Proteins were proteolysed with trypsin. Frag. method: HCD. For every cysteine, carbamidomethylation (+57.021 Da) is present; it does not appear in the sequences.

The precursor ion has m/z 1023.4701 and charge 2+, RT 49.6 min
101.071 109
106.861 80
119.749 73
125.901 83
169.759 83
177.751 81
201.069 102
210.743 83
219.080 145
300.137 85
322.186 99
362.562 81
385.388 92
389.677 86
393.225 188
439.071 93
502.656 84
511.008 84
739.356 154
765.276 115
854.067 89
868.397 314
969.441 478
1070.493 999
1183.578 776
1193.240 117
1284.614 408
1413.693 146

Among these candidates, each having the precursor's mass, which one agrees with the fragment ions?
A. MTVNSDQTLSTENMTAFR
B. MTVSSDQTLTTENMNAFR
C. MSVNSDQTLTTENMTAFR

C
Compare the matched b and y ions: 5 for A, 2 for B and 9 for C.

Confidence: confident
Fragment ions: 1070.493 = y9; 1183.578 = y10; 969.441 = y8; 1284.614 = y11; 868.397 = y7; 393.225 = y3; 739.356 = y6; 219.080 = b2; 101.071 = Imm-Q; 201.069 = b2-H2O; 322.186 = y2; 300.137 = b3-H2O